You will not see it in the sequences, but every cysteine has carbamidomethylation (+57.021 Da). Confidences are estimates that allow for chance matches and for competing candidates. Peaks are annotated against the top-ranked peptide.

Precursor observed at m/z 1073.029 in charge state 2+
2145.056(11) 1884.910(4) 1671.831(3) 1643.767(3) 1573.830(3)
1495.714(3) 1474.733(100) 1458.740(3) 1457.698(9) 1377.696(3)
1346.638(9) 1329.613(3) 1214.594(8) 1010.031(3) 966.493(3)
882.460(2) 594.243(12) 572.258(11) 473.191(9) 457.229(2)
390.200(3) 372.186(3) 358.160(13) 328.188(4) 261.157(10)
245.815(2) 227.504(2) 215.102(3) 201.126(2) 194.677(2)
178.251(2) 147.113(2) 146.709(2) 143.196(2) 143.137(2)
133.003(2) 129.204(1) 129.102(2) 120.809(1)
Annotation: none
Potential peptides: none found
Precursor neutral mass: 2144.043 Da

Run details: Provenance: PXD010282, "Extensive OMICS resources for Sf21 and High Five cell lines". The study covers Spodoptera frugiperda and Trichoplusia ni. The sample: strain: High Five; material: cells; extract: tryptic peptides, high pH reversed-phase prefractionated; method: MaxQuant Andromeda peak list, HCD FTMS. Enzyme used for proteolysis: trypsin. These are deconvoluted peaks, so an ion of higher charge, the precursor included, can appear at its 1+ m/z.